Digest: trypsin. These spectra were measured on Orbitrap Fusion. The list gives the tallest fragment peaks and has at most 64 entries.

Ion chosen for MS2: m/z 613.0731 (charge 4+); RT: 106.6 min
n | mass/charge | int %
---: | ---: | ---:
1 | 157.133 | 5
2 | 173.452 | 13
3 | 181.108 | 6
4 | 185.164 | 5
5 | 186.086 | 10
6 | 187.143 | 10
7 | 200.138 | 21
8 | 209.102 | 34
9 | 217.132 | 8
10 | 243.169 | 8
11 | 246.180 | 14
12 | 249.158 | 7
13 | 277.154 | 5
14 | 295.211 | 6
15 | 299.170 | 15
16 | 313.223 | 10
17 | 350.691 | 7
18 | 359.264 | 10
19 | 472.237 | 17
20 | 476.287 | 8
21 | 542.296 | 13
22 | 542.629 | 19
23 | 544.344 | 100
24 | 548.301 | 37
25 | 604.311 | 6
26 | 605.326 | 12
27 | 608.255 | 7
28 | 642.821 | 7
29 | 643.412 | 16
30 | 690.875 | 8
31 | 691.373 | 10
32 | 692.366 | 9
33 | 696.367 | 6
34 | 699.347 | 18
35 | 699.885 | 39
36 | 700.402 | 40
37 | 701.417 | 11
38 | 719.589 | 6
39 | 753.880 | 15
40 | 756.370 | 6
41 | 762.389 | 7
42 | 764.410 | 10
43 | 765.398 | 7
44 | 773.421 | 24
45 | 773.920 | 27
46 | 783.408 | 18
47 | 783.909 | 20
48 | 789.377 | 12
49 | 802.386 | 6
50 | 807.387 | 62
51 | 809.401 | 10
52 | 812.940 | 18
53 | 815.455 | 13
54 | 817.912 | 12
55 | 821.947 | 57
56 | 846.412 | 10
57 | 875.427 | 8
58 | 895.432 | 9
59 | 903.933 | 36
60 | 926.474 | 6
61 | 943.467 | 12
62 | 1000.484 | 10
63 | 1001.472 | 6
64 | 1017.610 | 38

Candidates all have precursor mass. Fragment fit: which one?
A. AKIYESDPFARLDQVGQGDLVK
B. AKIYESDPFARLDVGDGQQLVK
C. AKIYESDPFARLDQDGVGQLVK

Option C.

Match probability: 99%
Ion assignments: internal-GQ 186.086; b2 200.138; y2 246.180; internal-IY-CO 249.158; internal-IY 277.154; b3-H2O 295.211; internal-GQL 299.170; b3 313.223; y3 359.264; b4 476.287; y5 544.344; y15+++ 548.301; b5 605.326; y6 643.412; y13-H2O++ 690.875; y13-NH3++ 691.373; b6 692.366; b12++ 696.367; y13++ 699.885; b13++ 753.880; y14-H2O++ 764.410; y14++ 773.421; y14++ isotope 773.920; b7-H2O 789.377; b7 807.387; b14-NH3++ 809.401; y15-H2O++ 812.940; y8 815.455; b14++ 817.912; y15++ 821.947; b15++ 875.427; b16++ 903.933